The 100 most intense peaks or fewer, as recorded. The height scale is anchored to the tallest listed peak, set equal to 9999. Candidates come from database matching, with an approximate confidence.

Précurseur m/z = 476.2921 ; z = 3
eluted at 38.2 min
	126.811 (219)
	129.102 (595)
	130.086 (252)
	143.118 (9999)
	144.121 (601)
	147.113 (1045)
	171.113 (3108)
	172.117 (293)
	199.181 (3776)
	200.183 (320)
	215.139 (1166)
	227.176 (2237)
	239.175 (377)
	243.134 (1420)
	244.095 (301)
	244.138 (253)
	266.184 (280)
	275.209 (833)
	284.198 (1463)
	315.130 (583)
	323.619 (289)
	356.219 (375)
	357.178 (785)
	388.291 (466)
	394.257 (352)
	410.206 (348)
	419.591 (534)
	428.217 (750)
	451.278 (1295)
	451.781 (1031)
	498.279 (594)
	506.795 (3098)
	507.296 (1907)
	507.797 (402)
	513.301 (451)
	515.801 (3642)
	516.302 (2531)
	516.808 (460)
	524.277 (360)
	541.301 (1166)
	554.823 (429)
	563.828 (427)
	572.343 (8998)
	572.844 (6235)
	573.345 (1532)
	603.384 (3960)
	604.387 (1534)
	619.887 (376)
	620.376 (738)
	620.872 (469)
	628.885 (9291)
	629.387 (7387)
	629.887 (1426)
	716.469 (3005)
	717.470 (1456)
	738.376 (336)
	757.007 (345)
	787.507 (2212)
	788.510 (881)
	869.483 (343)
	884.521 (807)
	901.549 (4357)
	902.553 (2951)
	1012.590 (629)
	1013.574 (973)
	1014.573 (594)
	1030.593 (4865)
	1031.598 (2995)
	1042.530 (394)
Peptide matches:
* GLLLENALSQLKK (confidence 0.99)
Modifications: none | Formula: C64H115N17O19 | Calculated mass: 1425.8555 Da | Precursor mass error: -0.7 ppm | Bonds covered: 10 of 12 | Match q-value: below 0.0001 | Source protein: MerR family regulatory protein (FEAC_03430, A0A0D8FXU3) | Residues: 213-225 | Neutral mass: 1425.854 Da | Stretches of unproven order: G1-L2, S9-Q10
Explained peaks:
y1-H2O	129.102
y1-NH3	130.086
a2	143.118
a2 13C	144.121
y1	147.113
b2	171.113
b2 13C	172.117
int LL-CO	199.181
int LL-CO 13C	200.183
int LE-CO	215.139
int LL	227.176
int LE	243.134
int EN	244.095
int LE 13C	244.138
b3-H2O	266.184
y2	275.209
b3	284.198
int ENA	315.130
int LLE	356.219
int LEN	357.178
y3	388.291
y7++	394.257
y11+++	419.591
int LENA	428.217
y8++	451.278
y8++ 13C	451.781
y9-H2O++	506.795
y9-H2O++ 13C	507.296
y9-H2O++ 13C2	507.797
y9++	515.801
y9++ 13C	516.302
y9++ 13C2	516.808
y10-NH3++	563.828
y10++	572.343
y10++ 13C	572.844
y10++ 13C2	573.345
y5	603.384
y5 13C	604.387
y11-NH3++	620.376
y11-NH3++ 13C	620.872
y11++	628.885
y11++ 13C	629.387
y11++ 13C2	629.887
y6	716.469
y6 13C	717.470
y7	787.507
y7 13C	788.510
y8-NH3	884.521
y8	901.549
y8 13C	902.553
y9-H2O	1012.590
y9-NH3	1013.574
y9-NH3 13C	1014.573
y9	1030.593
y9 13C	1031.598

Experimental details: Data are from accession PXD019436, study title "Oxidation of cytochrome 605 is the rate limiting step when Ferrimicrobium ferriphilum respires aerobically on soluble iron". Origin (species): Ferrimicrobium acidiphilum DSM 19497. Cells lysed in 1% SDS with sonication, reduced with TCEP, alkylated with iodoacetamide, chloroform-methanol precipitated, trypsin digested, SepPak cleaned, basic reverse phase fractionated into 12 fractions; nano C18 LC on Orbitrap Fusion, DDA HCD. Protein digestion was performed with trypsin. The measurements used Orbitrap Fusion as the mass spectrometer and HCD for fragmentation.